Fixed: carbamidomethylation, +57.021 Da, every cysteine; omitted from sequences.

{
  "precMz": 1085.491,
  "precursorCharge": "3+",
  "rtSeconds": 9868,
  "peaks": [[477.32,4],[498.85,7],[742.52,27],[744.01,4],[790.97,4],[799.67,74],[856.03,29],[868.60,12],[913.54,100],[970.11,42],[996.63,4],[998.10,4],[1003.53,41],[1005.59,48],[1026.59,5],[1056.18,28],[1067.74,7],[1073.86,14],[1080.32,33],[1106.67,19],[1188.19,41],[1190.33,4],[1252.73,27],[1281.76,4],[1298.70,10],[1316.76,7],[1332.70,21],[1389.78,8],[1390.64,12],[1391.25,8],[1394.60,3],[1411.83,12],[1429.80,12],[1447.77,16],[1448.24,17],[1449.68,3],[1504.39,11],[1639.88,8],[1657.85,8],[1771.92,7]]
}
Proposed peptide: TFLDNCEYTTAIDINPNYIKPNGMMYR
Posterior probability: 99%
Calculated mass: 3253.4882 Da; Share of listed intensity explained: 74%; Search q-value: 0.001; Source protein: AprA (aprA, A6YCU7); Protein positions: 512-538
Marked peaks: [(868.60, "y7"), (498.85, "y8++"), (742.52, "y12++"), (799.67, "y13++"), (856.03, "y14++"), (913.54, "y15++"), (970.11, "y16++"), (1005.59, "y17++"), (1056.18, "y18++"), (1106.67, "y19++"), (1188.19, "y20++"), (1252.73, "y21++"), (1332.70, "y22++"), (1389.78, "y23++"), (477.32, "b4"), (1316.76, "b11"), (1429.80, "b12"), (1657.85, "b14"), (1771.92, "b15"), (1073.86, "b18++"), (1298.70, "b11-H2O"), (1639.88, "b14-H2O")]

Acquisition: This sample is of Desulfosarcina variabilis str. Montpellier origin. Protein digestion was performed with trypsin. MS instrument: Bruker Daltonics amaZon series. Low-resolution MS/MS; allow 0.5 m/z on fragment masses.